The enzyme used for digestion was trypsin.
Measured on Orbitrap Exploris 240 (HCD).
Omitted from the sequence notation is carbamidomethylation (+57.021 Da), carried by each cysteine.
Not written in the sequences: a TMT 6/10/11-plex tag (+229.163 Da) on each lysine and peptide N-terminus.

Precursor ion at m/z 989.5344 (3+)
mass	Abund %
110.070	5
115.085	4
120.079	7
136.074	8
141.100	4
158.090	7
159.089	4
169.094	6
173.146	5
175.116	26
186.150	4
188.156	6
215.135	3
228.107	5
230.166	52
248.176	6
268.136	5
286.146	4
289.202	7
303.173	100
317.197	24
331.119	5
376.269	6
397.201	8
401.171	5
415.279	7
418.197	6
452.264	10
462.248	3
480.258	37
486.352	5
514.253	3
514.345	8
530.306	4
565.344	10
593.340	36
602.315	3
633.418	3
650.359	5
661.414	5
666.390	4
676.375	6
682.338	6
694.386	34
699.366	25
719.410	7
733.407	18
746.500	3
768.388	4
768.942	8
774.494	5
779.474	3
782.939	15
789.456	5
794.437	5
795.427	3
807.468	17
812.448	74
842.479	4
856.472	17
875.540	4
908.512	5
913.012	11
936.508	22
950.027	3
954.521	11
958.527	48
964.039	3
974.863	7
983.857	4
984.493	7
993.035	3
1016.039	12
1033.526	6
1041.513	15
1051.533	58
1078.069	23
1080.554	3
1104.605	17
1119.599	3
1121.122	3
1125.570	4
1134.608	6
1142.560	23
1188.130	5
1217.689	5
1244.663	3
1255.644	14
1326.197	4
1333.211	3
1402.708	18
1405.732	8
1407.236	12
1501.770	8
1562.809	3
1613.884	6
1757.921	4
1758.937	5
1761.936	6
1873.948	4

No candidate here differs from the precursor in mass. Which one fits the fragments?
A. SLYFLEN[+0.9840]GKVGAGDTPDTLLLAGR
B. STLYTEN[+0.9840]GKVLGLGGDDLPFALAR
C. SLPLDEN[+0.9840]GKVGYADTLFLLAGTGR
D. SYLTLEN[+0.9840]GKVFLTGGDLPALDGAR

Best fit: D

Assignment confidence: 0.99
Interpreted peaks:
* 175.116 = y1
* 303.173 = y3
* 418.197 = y4
* 602.315 = y6
* 699.366 = y7
* 812.448 = y8
* 984.493 = y10
* 1041.513 = y11
* 1142.560 = y12
* 1255.644 = y13
* 1402.708 = y14
* 1501.770 = y15
* 958.527 = y17++
* 1016.039 = y18++
* 1080.554 = y19++
* 317.197 = b1
* 480.258 = b2
* 593.340 = b3
* 694.386 = b4
* 807.468 = b5
* 936.508 = b6
* 1051.533 = b7
* 733.407 = b9++
* 782.939 = b10++
* 856.472 = b11++
* 913.012 = b12++
* 1078.069 = b16++
* 1134.608 = b17++
* 158.090 = y1-NH3
* 286.146 = y3-NH3
* 401.171 = y4-NH3
* 514.253 = y5-NH3
* 682.338 = y7-NH3
* 794.437 = y8-H2O
* 795.427 = y8-NH3
* 462.248 = b2-H2O
* 676.375 = b4-H2O
* 789.456 = b5-H2O
* 1033.526 = b7-H2O
* 289.202 = a1
* 452.264 = a2
* 565.344 = a3
* 666.390 = a4
* 779.474 = a5
* 908.512 = a6
* 983.857 = p-NH3+++
* 141.100 = int PA-CO
* 169.094 = int PA
* 215.135 = int LT
* 331.119 = int TGGD
* 397.201 = int DLPA
* 415.279 = int GK
* 514.345 = int GKV
* 530.306 = int N[+0.9840]GK
* 661.414 = int GKVF
* 120.079 = immonium F
* 136.074 = immonium Y
* 230.166 = cleaved tag